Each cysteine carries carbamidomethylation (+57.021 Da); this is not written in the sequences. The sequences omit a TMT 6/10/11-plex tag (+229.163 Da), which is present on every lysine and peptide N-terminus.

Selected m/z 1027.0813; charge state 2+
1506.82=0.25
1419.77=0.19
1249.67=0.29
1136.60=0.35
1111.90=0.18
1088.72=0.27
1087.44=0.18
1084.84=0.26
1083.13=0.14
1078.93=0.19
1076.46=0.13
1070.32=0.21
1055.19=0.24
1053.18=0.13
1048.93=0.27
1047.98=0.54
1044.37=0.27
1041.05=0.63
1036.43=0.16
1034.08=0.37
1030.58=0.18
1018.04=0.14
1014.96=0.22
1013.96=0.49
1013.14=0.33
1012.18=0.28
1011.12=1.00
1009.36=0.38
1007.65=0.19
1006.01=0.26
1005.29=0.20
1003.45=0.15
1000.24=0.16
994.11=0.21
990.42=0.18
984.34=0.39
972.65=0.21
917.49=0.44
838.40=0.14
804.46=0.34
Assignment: AFVSGLLIGQCSSQK
How sure: 99%
Molecular formula: C85[13C]8H155N21[15N]2O26S; Calculated monoisotopic mass: 2052.1443 Da; Error: +1.8 ppm; Protein's organism: Homo sapiens; Order not fixed by the main ion series: A1-V3, G5-L6, G9-Q10, C11-K15
Annotated peaks: [(917.49, "b7"), (1136.60, "y8"), (804.46, "b6"), (1249.67, "y9"), (1506.82, "y12"), (1419.77, "y11"), (1030.58, "b8"), (838.40, "y5"), (1018.04, "p-H2O^2+")]

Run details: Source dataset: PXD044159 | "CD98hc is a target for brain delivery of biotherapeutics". Organism of origin: Homo sapiens. Digested with trypsin. How were the spectra acquired? On Orbitrap Fusion, using CID. MS2 resolution: low (0.5 m/z tolerance).